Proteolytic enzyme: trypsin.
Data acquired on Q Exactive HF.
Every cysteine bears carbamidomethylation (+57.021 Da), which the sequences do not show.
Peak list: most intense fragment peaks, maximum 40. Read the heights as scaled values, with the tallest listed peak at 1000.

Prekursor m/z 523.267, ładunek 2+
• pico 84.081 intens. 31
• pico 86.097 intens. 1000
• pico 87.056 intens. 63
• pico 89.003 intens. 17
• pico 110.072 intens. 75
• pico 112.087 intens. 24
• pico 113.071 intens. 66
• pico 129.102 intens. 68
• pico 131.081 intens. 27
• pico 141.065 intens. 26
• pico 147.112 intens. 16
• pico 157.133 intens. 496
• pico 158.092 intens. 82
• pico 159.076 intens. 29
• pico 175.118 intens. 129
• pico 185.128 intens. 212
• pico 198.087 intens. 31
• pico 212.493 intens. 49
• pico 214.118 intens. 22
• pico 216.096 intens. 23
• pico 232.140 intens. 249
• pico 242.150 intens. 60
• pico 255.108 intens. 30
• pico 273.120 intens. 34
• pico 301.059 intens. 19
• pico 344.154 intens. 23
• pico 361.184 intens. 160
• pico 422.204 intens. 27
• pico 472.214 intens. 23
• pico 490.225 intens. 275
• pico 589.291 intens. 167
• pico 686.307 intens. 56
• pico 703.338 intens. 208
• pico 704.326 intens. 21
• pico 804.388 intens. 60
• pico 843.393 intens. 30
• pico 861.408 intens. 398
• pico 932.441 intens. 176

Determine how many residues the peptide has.
Length: 10 residues.

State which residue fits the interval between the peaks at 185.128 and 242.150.
The match is glycine (G): gap 57.022, residue mass 57.021.

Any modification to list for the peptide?
Negative.

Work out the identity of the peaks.
86.097 = immonium L/I | 87.056 = immonium N | 112.087 = immonium R-NH3 | 131.081 = internal GT-CO | 141.065 = internal GT-H2O | 157.133 = a2 | 158.092 = y1-NH3 | 159.076 = internal GT | 175.118 = y1 | 185.128 = b2 | 198.087 = internal TN-H2O | 214.118 = internal NV | 216.096 = internal TN | 232.140 = y2 | 242.150 = b3 | 255.108 = internal GTN-H2O | 273.120 = internal GTN | 344.154 = y3-NH3 | 361.184 = y3 | 422.204 = y8-H2O++ | 472.214 = y4-H2O | 490.225 = y4 | 589.291 = y5 | 686.307 = y6-NH3 | 703.338 = y6 | 804.388 = y7 | 843.393 = y8-H2O | 861.408 = y8 | 932.441 = y9

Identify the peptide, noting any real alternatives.
LAGTNVEEGR
ID confidence: 99%

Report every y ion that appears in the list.
y1, y2, y3, y4, y5, y6, y7, y8 and y9.

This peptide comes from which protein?
Succinate--CoA ligase [ADP-forming] subunit beta (sucC, A0A1I7NRW1, Hyphomicrobium facile), residues 348 to 357; number of other genes with the same peptide: 1.

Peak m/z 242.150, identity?
m/z 242.150: b3, the first 3 residues (LAG), charge 1+.